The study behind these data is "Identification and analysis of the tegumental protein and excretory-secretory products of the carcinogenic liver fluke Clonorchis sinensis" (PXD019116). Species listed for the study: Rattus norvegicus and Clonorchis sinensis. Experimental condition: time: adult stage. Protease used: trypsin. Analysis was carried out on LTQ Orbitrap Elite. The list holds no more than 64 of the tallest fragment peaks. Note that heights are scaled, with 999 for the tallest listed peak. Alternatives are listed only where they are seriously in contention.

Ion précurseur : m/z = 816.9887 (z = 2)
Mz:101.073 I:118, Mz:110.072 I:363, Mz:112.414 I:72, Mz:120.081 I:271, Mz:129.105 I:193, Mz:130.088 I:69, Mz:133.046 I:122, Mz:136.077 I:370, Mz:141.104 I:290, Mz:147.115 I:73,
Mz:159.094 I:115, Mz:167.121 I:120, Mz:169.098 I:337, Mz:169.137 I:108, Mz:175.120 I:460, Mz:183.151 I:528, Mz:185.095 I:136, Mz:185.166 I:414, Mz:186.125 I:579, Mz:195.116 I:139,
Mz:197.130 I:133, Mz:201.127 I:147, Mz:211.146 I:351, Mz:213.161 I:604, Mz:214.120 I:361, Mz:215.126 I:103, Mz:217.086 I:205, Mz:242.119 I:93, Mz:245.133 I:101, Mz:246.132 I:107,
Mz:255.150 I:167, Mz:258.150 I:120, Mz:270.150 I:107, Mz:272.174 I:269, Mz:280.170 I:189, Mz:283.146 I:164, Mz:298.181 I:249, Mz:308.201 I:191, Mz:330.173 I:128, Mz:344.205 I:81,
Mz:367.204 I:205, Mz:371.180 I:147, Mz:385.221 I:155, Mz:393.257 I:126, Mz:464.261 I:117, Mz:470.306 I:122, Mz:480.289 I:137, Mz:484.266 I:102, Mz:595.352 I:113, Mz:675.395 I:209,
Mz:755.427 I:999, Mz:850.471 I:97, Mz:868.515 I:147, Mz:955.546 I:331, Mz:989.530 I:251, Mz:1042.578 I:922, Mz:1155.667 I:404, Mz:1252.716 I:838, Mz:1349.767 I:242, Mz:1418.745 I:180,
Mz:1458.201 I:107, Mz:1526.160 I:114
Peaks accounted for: 175.120 -> y1+ | 272.174 -> y2+ | 755.427 -> y6+ | 868.515 -> y7+ | 955.546 -> y8+ | 1042.578 -> y9+ | 1155.667 -> y10+ | 1252.716 -> y11+ | 1349.767 -> y12+ | 675.395 -> y12++ | 213.161 -> b2+ | 255.150 -> y2-NH3+ | 185.166 -> a2+ | 298.181 -> internal-PLS | 308.201 -> internal-PPL | 371.180 -> internal-PIC[+57.0215] | 595.352 -> internal-PPLSSL
Candidate: VLAPPLSSLPIC[+57.0215]IPR [confident, 99%]
Elemental formula: C75H129N19O19S | Mass error: +12.0 ppm | Intensity explained: 45% | Bond coverage: 10 of 14 | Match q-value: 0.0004 | Observed mass: 1631.963 Da | Stretches of unproven order: V1-L2, P10-I13